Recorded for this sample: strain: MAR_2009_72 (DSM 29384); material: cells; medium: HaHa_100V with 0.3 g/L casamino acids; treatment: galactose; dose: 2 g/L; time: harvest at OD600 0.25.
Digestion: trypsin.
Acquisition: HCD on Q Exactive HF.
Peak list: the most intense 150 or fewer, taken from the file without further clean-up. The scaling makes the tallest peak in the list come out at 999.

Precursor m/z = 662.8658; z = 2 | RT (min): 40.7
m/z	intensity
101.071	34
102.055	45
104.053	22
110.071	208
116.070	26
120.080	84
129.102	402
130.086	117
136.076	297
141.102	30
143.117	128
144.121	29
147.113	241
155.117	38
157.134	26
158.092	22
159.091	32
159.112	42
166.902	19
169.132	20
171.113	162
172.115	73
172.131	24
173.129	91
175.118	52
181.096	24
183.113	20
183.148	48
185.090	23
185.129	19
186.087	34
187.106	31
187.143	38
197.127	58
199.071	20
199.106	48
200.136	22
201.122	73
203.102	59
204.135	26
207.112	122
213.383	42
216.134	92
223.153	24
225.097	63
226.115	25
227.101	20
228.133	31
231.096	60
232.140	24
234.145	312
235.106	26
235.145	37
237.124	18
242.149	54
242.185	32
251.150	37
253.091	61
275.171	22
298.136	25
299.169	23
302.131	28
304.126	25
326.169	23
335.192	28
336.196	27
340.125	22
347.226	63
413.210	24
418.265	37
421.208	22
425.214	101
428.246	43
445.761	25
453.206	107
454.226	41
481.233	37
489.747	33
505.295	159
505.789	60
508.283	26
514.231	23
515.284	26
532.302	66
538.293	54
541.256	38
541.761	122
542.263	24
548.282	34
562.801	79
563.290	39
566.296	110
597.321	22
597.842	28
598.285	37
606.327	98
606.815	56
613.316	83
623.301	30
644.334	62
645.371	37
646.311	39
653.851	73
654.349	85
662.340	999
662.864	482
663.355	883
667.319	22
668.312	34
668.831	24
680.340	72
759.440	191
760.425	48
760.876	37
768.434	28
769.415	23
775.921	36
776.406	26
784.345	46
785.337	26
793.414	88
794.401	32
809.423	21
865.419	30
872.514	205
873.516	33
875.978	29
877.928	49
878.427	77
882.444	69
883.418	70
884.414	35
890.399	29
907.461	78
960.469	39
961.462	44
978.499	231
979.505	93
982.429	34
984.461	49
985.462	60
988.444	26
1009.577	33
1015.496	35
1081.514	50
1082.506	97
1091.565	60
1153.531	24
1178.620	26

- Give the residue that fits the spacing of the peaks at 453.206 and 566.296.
  The difference is 113.090, which corresponds to leucine or isoleucine (L/I), residue mass 113.084.

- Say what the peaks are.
  147.113 [y1 +K], 234.145 [y2 +S], 347.226 [y3 +L], 418.265 [y4 +A], 532.302 [y5 +N], 759.440 [y7 +NL], 872.514 [y8 +L], 1009.577 [y9 +H], 505.295 [y9 2+], 562.801 [y10 2+ +D], 606.327 [y11 2+ +S], 201.122 [b2 +LS], 453.206 [b4 +DH], 566.296 [b5 +L], 680.340 [b6 +N], 793.414 [b7 +L], 907.461 [b8 +N], 454.226 [b8 2+], 978.499 [b9 +A], 489.747 [b9 2+], 1091.565 [b10 +L], 1178.620 [b11 +S], 129.102 [y1-H2O], 130.086 [y1-NH3], 216.134 [y2-H2O], 515.284 [y5-NH3], 428.246 [y8-NH3 2+], 597.321 [y11-H2O 2+], 183.113 [b2-H2O], 298.136 [b3-H2O], 548.282 [b5-H2O], 776.406 [b7-NH3], 960.469 [b9-H2O], 961.462 [b9-NH3], 481.233 [b9-NH3 2+], 173.129 [a2], 425.214 [a4], 538.293 [a5], 653.851 [parent-H2O 2+], 654.349 [parent-NH3 2+], 662.864 [parent 2+], 157.134 [int(AL-CO)], 158.092 [int(NA-CO)], 185.129 [int(AL)], 186.087 [int(NA)], 223.153 [int(HL-CO)], 225.097 [int(DH-CO)], 228.133 [int(LN)], 251.150 [int(HL)], 253.091 [int(DH)], 299.169 [int(LNA)], 340.125 [int(SDH)], 413.210 [int(NLNA)], 110.071 [imm(H)], 873.516 [y8 isotope], 979.505 [b9 isotope]

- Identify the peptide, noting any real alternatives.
  LSDHLNLNALSK
Assignment confidence: confident, 99%

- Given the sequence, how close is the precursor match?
  The calculated m/z is 662.8646, so the error is +1.8 ppm.

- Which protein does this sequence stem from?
  HD/PDEase domain-containing protein (SAMN05192545_1551, A0ABY0UEQ9, Maribacter dokdonensis), residues 384 to 395; the same sequence is also encoded elsewhere (other genes: 1).

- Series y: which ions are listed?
  y1, y2, y3, y4, y5, y7, y8, y9, y10 and y11.